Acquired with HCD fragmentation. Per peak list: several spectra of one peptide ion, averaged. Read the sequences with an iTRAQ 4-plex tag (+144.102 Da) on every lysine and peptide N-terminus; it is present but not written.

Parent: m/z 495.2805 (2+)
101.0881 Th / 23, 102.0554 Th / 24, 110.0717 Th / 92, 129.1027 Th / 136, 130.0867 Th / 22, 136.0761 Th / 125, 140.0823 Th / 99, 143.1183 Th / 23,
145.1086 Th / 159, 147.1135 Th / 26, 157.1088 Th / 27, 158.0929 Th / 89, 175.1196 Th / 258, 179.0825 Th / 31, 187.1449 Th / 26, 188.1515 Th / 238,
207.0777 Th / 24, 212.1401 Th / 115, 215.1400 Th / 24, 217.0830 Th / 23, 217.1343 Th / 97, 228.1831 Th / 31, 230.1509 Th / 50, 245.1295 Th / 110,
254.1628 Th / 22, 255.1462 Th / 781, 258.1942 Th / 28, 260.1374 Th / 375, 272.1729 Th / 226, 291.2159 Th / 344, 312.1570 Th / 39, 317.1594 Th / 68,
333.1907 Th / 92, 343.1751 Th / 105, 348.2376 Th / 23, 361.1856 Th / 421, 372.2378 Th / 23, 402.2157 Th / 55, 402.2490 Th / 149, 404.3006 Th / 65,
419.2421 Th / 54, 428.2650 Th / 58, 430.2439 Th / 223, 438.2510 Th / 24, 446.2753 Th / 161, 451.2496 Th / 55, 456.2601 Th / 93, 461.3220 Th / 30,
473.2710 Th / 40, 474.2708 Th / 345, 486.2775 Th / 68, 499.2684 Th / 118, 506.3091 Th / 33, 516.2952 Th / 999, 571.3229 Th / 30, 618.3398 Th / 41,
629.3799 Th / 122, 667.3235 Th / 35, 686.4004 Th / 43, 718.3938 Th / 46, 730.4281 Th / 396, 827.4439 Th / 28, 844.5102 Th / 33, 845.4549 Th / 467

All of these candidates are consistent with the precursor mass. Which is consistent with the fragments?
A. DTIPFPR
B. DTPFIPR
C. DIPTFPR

A, that is, DTIPFPR. Matches among the b and y ions: 11 for A, 7 for B and 7 for C.

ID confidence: confident
Fragment assignments: 145.1086 [intact tag]; 157.1088 [y1-18]; 158.0929 [y1-17]; 175.1196 [y1]; 187.1449 [int TI-28]; 215.1400 [int TI]; 217.1343 [int PF-28]; 245.1295 [int PF]; 254.1628 [y2-18]; 255.1462 [y2-17]; 260.1374 [b1]; 272.1729 [y2]; 333.1907 [a2]; 343.1751 [b2-18]; 361.1856 [b2]; 402.2157 [y3-17]; 419.2421 [y3]; 446.2753 [a3]; 456.2601 [b3-18]; 474.2708 [b3]; 486.2775 [parent-18^2]; 499.2684 [y4-17]; 516.2952 [y4]; 571.3229 [b4]; 629.3799 [y5]; 718.3938 [b5]; 730.4281 [y6]